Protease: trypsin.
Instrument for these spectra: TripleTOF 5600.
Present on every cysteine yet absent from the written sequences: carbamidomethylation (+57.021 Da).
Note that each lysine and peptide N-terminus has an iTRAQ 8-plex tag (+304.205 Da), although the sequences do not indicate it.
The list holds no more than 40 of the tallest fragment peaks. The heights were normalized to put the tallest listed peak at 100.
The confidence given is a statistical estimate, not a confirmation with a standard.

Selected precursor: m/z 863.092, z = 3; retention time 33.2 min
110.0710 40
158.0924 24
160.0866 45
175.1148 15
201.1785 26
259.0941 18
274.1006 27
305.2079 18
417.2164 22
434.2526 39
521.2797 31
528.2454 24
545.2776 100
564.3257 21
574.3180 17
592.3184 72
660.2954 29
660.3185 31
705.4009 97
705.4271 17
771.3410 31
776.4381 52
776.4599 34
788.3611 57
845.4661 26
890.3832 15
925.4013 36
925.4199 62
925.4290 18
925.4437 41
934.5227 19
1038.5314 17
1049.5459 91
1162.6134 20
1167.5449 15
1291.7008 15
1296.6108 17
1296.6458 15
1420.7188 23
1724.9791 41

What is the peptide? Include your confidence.
ESALASADLEEELHQDQGQGR [very strong]

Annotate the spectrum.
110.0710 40 imm H
158.0924 24 y1-NH3
160.0866 45 unknown
175.1148 15 y1
201.1785 26 unknown
259.0941 18 unknown
274.1006 27 int. SAD
305.2079 18 unknown
417.2164 22 y4
434.2526 39 b1
521.2797 31 b2
528.2454 24 y5-NH3
545.2776 100 y5
564.3257 21 a3
574.3180 17 b3-H2O
592.3184 72 b3
660.2954 29 y6
660.3185 31 unknown
705.4009 97 b4
705.4271 17 unknown
771.3410 31 y7-NH3
776.4381 52 b5
776.4599 34 unknown
788.3611 57 y7
845.4661 26 b6-H2O
890.3832 15 unknown
925.4013 36 unknown
925.4199 62 y8
925.4290 18 unknown
925.4437 41 unknown
934.5227 19 b7
1038.5314 17 unknown
1049.5459 91 b8
1162.6134 20 b9
1167.5449 15 y10
1291.7008 15 unknown
1296.6108 17 y11
1296.6458 15 unknown
1420.7188 23 b11
1724.9791 41 unknown

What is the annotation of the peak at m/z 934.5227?
The ion observed at m/z 934.5227 is b7. It represents the first 7 residues (ESALASA), charge 1+.

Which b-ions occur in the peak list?
b1, b2, b3, b4, b5, b7, b8, b9 and b11.

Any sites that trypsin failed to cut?
Missed sites: 0.